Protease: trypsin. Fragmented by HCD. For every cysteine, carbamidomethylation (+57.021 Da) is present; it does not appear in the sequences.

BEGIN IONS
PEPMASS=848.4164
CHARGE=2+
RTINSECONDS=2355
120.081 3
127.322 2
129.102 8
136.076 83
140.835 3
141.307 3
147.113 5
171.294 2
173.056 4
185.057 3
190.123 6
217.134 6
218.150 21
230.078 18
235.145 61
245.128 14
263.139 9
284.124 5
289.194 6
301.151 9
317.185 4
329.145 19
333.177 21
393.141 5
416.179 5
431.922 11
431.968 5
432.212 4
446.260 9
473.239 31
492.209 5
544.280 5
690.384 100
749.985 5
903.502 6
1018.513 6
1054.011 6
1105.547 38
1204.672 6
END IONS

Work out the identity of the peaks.
y1+ +K (147.113), y2+ +A (218.150), y3+ +D (333.177), y4+ +I (446.260), y6+ +PF (690.384), y8+ +NV (903.502), y9+ +D (1018.513), y10+ +S (1105.547), b2+ +YV (263.139), b5+ +DGG (492.209), y1-H2O+ (129.102), y10-H2O++ (544.280), b2-H2O+ (245.128), a2+ (235.145), int. DG (173.056), int. DN (230.078), int. GGVS (301.151), int. DNV (329.145), int. VSDN (416.179), int. PFID (473.239), imm(F) (120.081), imm(Y) (136.076)

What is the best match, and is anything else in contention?
  YVDGGVSDNVPFIDAK, 99%

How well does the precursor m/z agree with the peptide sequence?
Error in ppm: +1.8 (calculated m/z 848.4149).

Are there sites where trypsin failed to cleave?
No.

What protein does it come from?
1-acylglycerol-3-phosphate O-acyltransferase PNPLA3 (PNPLA3, Q9NST1), residues 164 to 179.